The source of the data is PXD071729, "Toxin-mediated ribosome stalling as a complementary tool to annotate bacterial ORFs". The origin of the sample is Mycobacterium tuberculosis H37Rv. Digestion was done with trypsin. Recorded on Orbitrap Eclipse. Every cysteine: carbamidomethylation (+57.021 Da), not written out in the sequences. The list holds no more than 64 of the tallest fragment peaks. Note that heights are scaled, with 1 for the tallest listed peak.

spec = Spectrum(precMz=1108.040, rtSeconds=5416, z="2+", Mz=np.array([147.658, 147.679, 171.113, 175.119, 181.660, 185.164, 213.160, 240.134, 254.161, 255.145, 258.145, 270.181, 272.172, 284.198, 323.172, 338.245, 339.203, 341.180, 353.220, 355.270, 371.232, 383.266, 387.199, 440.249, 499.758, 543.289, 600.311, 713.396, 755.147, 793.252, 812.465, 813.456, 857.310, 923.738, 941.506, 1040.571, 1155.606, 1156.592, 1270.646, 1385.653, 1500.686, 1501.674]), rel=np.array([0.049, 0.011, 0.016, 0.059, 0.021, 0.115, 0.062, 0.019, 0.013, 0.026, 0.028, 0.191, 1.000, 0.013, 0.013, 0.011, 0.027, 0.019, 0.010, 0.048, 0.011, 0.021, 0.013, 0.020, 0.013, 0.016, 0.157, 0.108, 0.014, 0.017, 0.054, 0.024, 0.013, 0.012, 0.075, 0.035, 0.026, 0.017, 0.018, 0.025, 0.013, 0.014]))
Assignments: y1+ = 175.119, y2+ = 272.172, y3+ = 387.199, y5+ = 543.289, y6+ = 600.311, y7+ = 713.396, y8+ = 812.465, y9+ = 941.506, y10+ = 1040.571, y11+ = 1155.606, y13+ = 1385.653, y14+ = 1500.686, b2+ = 213.160, b3+ = 270.181, b4+ = 383.266, y2-H2O+ = 254.161, y2-NH3+ = 255.145, a2+ = 185.164, a4+ = 355.270, internal IG = 171.113, internal GLS-H2O = 240.134, internal GLS = 258.145, internal IGL = 284.198, internal IGLS = 371.232
Possible identities:
1. VIGLSTGSDDDDVEVIGGVDPR | 99%
Calculated monoisotopic mass: 2214.0652 Da | Explained intensity: 87% | Bond coverage: 15 of 21 | Taxon: Mycobacterium tuberculosis